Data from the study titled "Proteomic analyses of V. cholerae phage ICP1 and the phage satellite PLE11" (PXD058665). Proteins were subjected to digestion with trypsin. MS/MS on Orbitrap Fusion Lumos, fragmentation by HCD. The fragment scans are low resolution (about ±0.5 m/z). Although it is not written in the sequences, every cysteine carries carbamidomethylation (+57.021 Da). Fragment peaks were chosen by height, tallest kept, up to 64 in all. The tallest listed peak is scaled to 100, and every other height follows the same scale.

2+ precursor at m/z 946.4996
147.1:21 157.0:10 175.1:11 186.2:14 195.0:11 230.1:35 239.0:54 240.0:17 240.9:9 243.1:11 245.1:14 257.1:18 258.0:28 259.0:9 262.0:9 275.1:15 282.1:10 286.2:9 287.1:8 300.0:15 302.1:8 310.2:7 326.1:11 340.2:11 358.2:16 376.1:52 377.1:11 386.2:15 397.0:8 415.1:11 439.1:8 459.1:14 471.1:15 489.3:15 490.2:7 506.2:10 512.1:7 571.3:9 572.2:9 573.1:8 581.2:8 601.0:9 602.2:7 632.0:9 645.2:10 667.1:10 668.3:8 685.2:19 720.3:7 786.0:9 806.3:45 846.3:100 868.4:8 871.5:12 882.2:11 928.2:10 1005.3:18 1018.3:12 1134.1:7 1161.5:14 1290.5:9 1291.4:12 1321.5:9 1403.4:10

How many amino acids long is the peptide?
18 amino acid residues.

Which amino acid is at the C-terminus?
Lysine, i.e. K.

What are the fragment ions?
147.1 is y1; 157.0 is b2; 257.1 is y2-H2O; 258.0 is y2-NH3; 275.1 is y2; 358.2 is a5 or y3-H2O; 376.1 is y3; 377.1 is y3+i; 386.2 is b5; 415.1 is a6; 489.3 is y4; 571.3 is b7; 581.2 is b12^2; 685.2 is b8; 846.3 is y7; 868.4 is y16^2; 1161.5 is b12; 1290.5 is b13; 1321.5 is y11

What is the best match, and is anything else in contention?
* GVDGGGKNFTLDELITQK: very strong, 99%

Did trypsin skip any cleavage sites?
The peptide has 1, after K7.

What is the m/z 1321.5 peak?
The ion at m/z 1321.5 is y11, corresponding to the last 11 residues (NFTLDELITQK), charge 1+.